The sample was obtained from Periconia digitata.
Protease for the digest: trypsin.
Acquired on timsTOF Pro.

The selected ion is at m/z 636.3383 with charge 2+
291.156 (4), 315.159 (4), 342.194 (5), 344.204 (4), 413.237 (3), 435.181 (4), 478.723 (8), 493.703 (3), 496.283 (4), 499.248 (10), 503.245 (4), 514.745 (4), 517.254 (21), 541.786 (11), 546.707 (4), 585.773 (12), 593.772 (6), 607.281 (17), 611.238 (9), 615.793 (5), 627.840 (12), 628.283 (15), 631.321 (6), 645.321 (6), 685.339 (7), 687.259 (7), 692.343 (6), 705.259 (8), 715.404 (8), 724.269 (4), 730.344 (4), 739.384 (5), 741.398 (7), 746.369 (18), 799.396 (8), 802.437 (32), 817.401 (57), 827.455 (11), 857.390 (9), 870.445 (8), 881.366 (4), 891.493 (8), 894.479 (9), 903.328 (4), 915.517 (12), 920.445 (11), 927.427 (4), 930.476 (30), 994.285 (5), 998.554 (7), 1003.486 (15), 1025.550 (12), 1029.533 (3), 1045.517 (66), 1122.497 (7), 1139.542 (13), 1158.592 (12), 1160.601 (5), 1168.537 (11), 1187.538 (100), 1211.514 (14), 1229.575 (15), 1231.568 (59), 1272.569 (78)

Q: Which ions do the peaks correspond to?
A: 413.24 LDIA internal, 499.25 y5-H2O, 514.75 y10-NH3(2+), 517.25 y5, 627.84 precursor-NH3(2+), 628.28 y6-NH3, 645.32 y6, 746.37 y7, 799.40 y8-H2O, 817.40 y8, 930.48 y9, 1045.52 y10, 1158.59 y11

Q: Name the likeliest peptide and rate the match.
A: ILDIATQPEGSK 0.99

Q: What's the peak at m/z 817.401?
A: The peak at m/z 817.401 is assigned to y8, which represents the last 8 residues (ATQPEGSK), charge 1+.

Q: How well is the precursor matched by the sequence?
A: Referenced to the computed m/z of 636.3457, the error is -11.7 ppm.

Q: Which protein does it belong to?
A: Uncharacterized protein (PDIGIT_LOCUS13923, A0A9W4USM4), residues 202 to 213.